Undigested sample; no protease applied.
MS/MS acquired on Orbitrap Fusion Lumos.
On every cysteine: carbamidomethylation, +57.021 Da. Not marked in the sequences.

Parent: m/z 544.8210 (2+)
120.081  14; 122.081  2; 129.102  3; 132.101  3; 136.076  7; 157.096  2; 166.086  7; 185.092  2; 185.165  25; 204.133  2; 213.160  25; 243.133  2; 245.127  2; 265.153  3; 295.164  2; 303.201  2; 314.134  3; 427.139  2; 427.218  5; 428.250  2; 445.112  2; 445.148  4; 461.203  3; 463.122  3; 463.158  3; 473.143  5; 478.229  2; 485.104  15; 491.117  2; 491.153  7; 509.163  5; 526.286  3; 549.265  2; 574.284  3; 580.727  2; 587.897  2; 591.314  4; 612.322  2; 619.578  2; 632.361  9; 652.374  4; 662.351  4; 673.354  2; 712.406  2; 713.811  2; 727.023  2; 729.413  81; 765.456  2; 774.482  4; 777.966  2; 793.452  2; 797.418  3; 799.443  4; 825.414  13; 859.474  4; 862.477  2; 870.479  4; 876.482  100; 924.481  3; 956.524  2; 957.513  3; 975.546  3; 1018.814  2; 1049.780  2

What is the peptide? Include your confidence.
LVFPSEIVGK
Certainty: 99%

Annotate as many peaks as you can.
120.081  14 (imm. F); 122.081  2 (?); 129.102  3 (y1-18); 132.101  3 (?); 136.076  7 (?); 157.096  2 (internal-VG); 166.086  7 (?); 185.092  2 (internal-PS); 185.165  25 (a2); 204.133  2 (y2); 213.160  25 (b2); 243.133  2 (internal-EI); 245.127  2 (internal-FP); 265.153  3 (?); 295.164  2 (?); 303.201  2 (y3); 314.134  3 (internal-PSE); 427.139  2 (?); 427.218  5 (internal-PSEI); 428.250  2 (?); 445.112  2 (?); 445.148  4 (?); 461.203  3 (internal-FPSE); 463.122  3 (?); 463.158  3 (?); 473.143  5 (?); 478.229  2 (?); 485.104  15 (?); 491.117  2 (?); 491.153  7 (?); 509.163  5 (?); 526.286  3 (internal-PSEIV); 549.265  2 (?); 574.284  3 (?); 580.727  2 (?); 587.897  2 (?); 591.314  4 (?); 612.322  2 (?); 619.578  2 (?); 632.361  9 (y6); 652.374  4 (?); 662.351  4 (?); 673.354  2 (b6); 712.406  2 (?); 713.811  2 (?); 727.023  2 (?); 729.413  81 (y7); 765.456  2 (?); 774.482  4 (?); 777.966  2 (?); 793.452  2 (?); 797.418  3 (?); 799.443  4 (?); 825.414  13 (?); 859.474  4 (?); 862.477  2 (?); 870.479  4 (?); 876.482  100 (y8); 924.481  3 (?); 956.524  2 (?); 957.513  3 (?); 975.546  3 (y9); 1018.814  2 (?); 1049.780  2 (?)